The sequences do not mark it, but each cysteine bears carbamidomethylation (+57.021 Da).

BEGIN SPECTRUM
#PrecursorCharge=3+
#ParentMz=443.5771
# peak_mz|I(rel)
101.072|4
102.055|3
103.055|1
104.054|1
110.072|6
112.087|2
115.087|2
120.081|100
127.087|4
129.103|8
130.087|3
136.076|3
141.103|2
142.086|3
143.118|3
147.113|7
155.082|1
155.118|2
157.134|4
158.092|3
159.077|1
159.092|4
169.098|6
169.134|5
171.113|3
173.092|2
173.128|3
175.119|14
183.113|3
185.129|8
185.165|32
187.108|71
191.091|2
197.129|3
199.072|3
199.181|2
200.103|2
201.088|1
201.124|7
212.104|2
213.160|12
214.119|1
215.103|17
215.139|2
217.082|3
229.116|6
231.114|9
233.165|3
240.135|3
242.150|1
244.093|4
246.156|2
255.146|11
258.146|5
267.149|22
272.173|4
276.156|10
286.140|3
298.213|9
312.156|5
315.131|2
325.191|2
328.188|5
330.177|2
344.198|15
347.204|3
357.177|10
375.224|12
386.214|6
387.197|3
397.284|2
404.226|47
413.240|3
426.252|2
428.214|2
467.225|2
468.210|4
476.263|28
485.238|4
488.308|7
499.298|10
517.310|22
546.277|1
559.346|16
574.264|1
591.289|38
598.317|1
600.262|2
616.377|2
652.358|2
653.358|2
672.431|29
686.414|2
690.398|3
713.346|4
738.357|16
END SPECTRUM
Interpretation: LDQAGLDVLGTAR
Estimated confidence: 99%
Mods: none
Formula: C56H97N17O20
Calculated monoisotopic mass: 1327.7096 Da
Explained intensity: 21%
Bond coverage: 11 of 12
Species: Streptomyces rimosus
Observed mass: 1327.709 Da
Marked peaks: Imm-Q at 101.072; Imm-R-NH3 at 112.087; y1-NH3 at 158.092; y1 at 175.119; a2 at 201.124; b2 at 229.116; y2 at 246.156; y3-NH3 at 330.177; y3 at 347.204; b3 at 357.177; y4-H2O at 386.214; y4-NH3 at 387.197; y4 at 404.226; b4 at 428.214; b5-H2O at 467.225; b5-NH3 at 468.210; b5 at 485.238; y5-H2O at 499.298; y5 at 517.310; b6 at 598.317; y6 at 616.377; b7 at 713.346

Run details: The biological source of the sample is Streptomyces rimosus subsp. rimosus. Experimental condition: material: cells. Protease for the digest: trypsin. Instrument: Q Exactive HF. The software merged each recognised isotope cluster into one peak at charge 1.